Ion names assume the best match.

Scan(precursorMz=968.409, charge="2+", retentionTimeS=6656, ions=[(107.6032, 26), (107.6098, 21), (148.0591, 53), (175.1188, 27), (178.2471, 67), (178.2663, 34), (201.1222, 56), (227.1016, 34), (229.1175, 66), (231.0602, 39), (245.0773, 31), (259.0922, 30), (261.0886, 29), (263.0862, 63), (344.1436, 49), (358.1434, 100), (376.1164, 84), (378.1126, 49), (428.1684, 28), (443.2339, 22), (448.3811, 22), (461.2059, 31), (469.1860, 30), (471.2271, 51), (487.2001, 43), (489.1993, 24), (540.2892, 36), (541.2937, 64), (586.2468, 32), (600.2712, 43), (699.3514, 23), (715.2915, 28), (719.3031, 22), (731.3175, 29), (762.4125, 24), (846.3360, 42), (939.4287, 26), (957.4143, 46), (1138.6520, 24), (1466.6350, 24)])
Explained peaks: y1 at 148.0591; y2 at 263.0862; y3 at 378.1126; y6 at 719.3031; b2 at 261.0886; b3 at 376.1164; b4 at 489.1993; b5 at 586.2468; b6 at 715.2915; b7 at 846.3360; y2-18 at 245.0773; a4 at 461.2059; int(DID) at 344.1436; int(PEM) at 358.1434; int(LPEM) at 471.2271; int(EELD) at 487.2001
Best match: MEDLPEMIEELDIDDE
Conf.: 99%
Intensity explained: 47%
Bond coverage: 10 of 15
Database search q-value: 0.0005
Observed mass: 1934.803 Da
Residues whose order the peaks leave open: M1-E2, I8-E10, L11-I13

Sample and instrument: Yeast (Saccharomyces cerevisiae) strains expressing HA-tagged Tom40 or a Tom40-18 variant were compared with a pdr5-deletion strain carrying the empty p426-ADH vector, four replicates each. The design likely probes proteins associated with the mitochondrial outer membrane translocase Tom40. The digest was prepared with trypsin. For these spectra the fragmentation method was HCD.